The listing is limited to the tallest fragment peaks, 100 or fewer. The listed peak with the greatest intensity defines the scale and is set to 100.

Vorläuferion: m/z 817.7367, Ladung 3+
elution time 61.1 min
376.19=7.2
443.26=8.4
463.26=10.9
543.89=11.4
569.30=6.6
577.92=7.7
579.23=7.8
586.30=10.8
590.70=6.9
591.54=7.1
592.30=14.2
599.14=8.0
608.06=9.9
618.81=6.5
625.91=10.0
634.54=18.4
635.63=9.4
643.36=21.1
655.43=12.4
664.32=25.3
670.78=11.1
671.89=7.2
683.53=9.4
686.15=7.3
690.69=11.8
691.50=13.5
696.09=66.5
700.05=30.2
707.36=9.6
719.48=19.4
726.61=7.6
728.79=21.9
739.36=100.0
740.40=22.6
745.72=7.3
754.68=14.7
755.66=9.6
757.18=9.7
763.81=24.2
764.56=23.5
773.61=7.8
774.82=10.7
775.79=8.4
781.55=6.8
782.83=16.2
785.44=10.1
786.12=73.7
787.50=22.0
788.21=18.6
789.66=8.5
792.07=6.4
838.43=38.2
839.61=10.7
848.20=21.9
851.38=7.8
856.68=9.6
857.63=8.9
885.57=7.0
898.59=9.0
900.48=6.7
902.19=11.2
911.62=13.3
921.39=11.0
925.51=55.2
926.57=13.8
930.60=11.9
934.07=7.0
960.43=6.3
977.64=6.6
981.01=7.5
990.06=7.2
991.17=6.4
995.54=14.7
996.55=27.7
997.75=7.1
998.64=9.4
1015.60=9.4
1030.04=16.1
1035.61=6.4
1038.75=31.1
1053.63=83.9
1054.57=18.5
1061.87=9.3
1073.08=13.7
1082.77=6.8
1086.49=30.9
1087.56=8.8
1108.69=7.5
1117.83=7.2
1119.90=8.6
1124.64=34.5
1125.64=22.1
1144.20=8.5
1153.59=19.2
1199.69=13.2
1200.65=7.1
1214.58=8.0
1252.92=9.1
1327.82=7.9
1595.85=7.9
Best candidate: LSELDDRADALQAGASVFESSAAK (99%)
Modified residues: none
Chemical formula: C103H167N29O40
Theoretical neutral mass: 2450.1925 Da
Precursor error: -1.7 ppm
Backbone bonds with an ion: 15 of 23
Source protein: Vesicle-associated membrane protein 1 (Vamp1, Q63666)
Residues: 62-85
Observed mass: 2450.188 Da
Identified fragments:
ion	m/z
y4	376.19
b4	443.26
y5	463.26
b10²⁺	543.89
y6	592.30
b12-H2O²⁺ or b6-H2O	655.43
b12²⁺	664.32
y14²⁺	683.53
b13²⁺	700.05
y7	739.36
y7+i	740.40
b15²⁺	763.81
y8	838.43
y8+i	839.61
b17-H2O²⁺	848.20
b8	900.48
y9	925.51
y9+i	926.57
b18²⁺	930.60
y10	996.55
y10+i	997.75
b9	1015.60
y11-H2O	1035.61
b20²⁺	1038.75
y11	1053.63
y11+i	1054.57
y21²⁺	1061.87
b21-H2O²⁺	1073.08
b10	1086.49
b10+i	1087.56
b22-H2O²⁺	1108.69
y12	1124.64
y12+i	1125.64
b23-H2O²⁺	1144.20
b11	1199.69
b11+i	1200.65
b12	1327.82
b16-H2O	1595.85

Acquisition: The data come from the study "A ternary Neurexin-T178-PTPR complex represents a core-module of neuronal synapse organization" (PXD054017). Organisms in this study: Mus musculus and Rattus norvegicus. Conditions of this sample: material: brain membrane fraction; treatment: affinity purification with anti-GRM4; method: Orbitrap Elite, CID top10. Enzymatic digestion was performed using trypsin. Fragmentation used: CID. Fragment masses are of low resolution, good to about 0.5 m/z.